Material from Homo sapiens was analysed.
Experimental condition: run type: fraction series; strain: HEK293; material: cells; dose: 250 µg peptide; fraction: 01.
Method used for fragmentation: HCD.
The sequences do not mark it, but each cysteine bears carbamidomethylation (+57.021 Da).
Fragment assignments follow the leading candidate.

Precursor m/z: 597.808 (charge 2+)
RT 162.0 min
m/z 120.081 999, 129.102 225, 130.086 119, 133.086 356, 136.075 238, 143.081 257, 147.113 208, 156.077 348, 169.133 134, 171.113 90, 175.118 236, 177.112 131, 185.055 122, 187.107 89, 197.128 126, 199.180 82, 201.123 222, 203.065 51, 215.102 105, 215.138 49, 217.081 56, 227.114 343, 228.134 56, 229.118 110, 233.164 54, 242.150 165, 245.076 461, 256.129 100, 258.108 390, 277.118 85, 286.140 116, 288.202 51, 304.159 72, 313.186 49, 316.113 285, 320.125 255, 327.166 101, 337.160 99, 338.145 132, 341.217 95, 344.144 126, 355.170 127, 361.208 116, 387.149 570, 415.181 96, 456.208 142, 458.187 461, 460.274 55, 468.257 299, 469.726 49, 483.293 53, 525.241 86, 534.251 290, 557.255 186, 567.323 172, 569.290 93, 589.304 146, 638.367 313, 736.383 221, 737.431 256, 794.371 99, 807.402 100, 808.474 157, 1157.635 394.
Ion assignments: 143.081: b1, 156.077: y1, 227.114: y2, 242.150: internal-AVA, 258.108: b2, 313.186: internal-LQA, 316.113: internal-DEA, 337.160: y3-H2O, 338.145: y3-NH3, 341.217: internal-VLQ, 355.170: y3, 387.149: b3, 415.181: internal-DEAV, 458.187: b4, 468.257: y4, 557.255: b5, 567.323: y5, 589.304: p-NH3²⁺, 638.367: y6, 737.431: y7, 808.474: y8
Sequence: [Carbamyl]-VDEAVAVLQAH (secure)
Calculated monoisotopic mass: 1193.6041 Da
Share of listed intensity explained: 42%
Bond coverage: 10 of 10
Order not shown by the fragments: none